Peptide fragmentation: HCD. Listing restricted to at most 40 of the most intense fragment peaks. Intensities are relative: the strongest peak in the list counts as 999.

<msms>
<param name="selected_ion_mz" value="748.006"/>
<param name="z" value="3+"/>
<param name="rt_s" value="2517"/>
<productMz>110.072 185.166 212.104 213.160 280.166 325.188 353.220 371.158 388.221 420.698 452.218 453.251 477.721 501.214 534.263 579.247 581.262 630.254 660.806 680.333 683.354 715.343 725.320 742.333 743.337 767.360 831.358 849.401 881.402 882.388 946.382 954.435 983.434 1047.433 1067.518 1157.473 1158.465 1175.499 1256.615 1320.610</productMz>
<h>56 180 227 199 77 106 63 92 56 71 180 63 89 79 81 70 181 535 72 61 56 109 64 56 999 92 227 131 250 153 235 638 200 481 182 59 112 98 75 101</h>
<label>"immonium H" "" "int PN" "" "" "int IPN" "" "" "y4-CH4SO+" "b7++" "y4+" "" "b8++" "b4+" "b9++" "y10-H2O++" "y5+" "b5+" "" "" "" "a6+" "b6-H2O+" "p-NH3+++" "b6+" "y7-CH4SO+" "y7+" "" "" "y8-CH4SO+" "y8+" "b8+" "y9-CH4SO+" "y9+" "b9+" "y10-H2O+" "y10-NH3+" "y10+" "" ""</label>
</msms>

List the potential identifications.
  DFTHEIPNIQTDSYESM[Oxidation]AK, almost certain, 99%

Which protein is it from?
Zinc finger protein Pegasus (IKZF5, Q9H5V7), residues 214 to 232.

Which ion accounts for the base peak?
m/z: 743.337 | Ion: b6+ | Description: the first 6 residues (DFTHEI), charge 1+

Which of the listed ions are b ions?
b4, b5, b6, b7, b8 and b9.